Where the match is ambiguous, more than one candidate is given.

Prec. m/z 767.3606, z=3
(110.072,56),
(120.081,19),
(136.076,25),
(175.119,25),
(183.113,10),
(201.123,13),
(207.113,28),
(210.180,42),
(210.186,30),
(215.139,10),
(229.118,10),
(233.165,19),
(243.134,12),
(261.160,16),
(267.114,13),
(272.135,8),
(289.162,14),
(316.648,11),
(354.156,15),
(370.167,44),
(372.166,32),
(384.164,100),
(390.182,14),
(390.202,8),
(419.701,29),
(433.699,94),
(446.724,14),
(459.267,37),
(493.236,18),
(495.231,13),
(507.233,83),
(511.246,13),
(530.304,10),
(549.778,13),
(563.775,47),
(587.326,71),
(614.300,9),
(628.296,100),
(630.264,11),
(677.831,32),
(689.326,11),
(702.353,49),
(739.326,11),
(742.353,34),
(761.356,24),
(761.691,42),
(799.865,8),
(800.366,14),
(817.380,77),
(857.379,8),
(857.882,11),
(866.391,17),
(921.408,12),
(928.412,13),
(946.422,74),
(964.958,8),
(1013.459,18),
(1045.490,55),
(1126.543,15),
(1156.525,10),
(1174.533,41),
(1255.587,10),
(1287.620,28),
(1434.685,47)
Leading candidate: AYHSGNHVFIEVEDDGAGLNR
Estimated confidence: 99%
Other candidates: n/a
Molecular formula: C99H146N30O34
Calculated mass: 2299.0618 Da
Mass error: -0.8 ppm
Explained intensity: 84%
From protein: Chemotaxis protein CheA (cheA, P29072)
Organism: Bacillus subtilis
What each peak is: immonium H at 110.072; immonium F at 120.081; immonium Y at 136.076; y1 at 175.119; int. EV-CO at 201.123; a2 at 207.113; int. IE-CO at 215.139; int. EV at 229.118; int. FI-CO at 233.165; int. IE at 243.134; int. FI at 261.160; y2-NH3 at 272.135; y2 at 289.162; b3-H2O at 354.156; b3 at 372.166; b7++ at 384.164; int. FIE at 390.202; b8++ at 433.699; y4 at 459.267; b9++ at 507.233; y5 at 530.304; b10++ at 563.775; y6 at 587.326; b11++ at 628.296; b6 at 630.264; b12++ at 677.831; y19+++ at 689.326; y7 at 702.353; b13++ at 742.353; p-H2O+++ at 761.356; p-NH3+++ at 761.691; b14++ at 799.865; b14++ iso1 at 800.366; y8 at 817.380; b15++ at 857.379; b15++ iso1 at 857.882; b8 at 866.391; b17++ at 921.408; y9-H2O at 928.412; y9 at 946.422; y18++ at 964.958; b9 at 1013.459; y10 at 1045.490; b10 at 1126.543; y11-H2O at 1156.525; y11 at 1174.533; b11 at 1255.587; y12 at 1287.620; y13 at 1434.685

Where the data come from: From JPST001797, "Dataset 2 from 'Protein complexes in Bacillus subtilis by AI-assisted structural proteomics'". Source species: Bacillus subtilis subsp. subtilis str. 168. Sample details: strain: 168; material: cell debris (insoluble fraction); treatment: in-cell crosslinking with DSSO; fraction: SCX 14. The proteins were cleaved with trypsin. Spectra from Q Exactive HF.